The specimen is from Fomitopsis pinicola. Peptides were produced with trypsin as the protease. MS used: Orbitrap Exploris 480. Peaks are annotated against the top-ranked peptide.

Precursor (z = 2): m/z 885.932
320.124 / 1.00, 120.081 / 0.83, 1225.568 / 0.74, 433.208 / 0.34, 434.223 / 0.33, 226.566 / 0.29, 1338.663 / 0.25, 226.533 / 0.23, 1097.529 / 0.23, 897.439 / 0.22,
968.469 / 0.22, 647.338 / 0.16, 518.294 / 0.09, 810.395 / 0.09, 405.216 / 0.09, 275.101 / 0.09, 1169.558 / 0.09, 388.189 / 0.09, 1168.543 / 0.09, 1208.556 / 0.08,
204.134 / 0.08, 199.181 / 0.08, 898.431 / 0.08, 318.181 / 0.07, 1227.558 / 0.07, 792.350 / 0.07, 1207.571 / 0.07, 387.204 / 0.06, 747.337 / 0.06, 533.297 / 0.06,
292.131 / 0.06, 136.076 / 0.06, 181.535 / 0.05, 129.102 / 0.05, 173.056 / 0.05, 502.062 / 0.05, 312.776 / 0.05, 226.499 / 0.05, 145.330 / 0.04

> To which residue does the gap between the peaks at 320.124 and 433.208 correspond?
Subtraction gives 113.084, which matches the residue mass of leucine or isoleucine (L/I) (113.084).

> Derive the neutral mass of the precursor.
1769.849 Da; that is (m/z − 1.00728) times 2.

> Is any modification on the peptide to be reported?
No.

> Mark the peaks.
204.134: y2 | 434.223: y4 | 533.297: y5 | 647.338: y6 | 810.395: y7 | 897.439: y8 | 968.469: y9 | 1097.529: y10 | 1168.543: y11 | 1225.568: y12 | 1338.663: y13 | 173.056: b2 | 320.124: b3 | 433.208: b4 | 129.102: y1-H2O | 1207.571: y12-H2O | 1208.556: y12-NH3 | 292.131: a3 | 405.216: a4 | 318.181: internal-GFL | 120.081: Imm-F | 136.076: Imm-Y

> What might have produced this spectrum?
DGFLLGAEASYNVTEGK
Match confidence: secure

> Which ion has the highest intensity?
m/z 320.124 is labelled b3, which refers to the first 3 residues (DGF), charge 1+.

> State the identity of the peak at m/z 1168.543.
The peak at m/z 1168.543 belongs to y11, i.e. the last 11 residues (AEASYNVTEGK), charge 1+.